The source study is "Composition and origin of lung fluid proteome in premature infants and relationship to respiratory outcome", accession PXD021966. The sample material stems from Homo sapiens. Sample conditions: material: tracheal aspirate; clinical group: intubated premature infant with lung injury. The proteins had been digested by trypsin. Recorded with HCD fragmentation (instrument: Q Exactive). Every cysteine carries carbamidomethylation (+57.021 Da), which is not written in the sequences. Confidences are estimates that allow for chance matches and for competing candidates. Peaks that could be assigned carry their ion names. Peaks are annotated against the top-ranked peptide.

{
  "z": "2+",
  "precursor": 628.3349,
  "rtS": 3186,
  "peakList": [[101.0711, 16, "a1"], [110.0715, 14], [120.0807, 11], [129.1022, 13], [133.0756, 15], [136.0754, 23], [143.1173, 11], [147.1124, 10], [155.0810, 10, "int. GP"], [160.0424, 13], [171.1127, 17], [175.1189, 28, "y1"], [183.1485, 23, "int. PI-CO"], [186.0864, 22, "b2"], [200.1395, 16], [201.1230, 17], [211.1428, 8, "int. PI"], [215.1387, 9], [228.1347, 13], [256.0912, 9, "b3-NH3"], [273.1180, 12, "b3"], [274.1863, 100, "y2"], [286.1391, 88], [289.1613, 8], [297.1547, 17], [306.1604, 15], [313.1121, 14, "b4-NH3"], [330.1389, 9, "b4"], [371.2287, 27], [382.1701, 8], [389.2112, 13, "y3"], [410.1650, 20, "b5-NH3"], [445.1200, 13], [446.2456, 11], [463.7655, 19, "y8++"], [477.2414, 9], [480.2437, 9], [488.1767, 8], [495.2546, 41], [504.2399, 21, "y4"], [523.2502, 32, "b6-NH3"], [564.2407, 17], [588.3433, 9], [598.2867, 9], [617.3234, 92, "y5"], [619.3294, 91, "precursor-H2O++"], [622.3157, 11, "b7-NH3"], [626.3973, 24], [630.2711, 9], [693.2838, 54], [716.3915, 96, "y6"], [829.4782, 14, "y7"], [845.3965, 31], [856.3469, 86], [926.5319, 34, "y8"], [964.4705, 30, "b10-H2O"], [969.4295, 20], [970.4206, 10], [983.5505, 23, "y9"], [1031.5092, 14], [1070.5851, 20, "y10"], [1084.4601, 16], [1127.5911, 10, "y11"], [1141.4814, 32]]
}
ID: QGSGPIVLDDVR
Probability correct: 0.99
Modifications: none
Calculated monoisotopic mass: 1254.6568 Da
Mass error: -1.2 ppm
From protein: Scavenger receptor cysteine-rich domain-containing protein DMBT1 (DMBT1, Q9UGM3)
Measured neutral mass: 1254.655 Da
Termini: one end was not made by the enzyme
Order taken from the database: none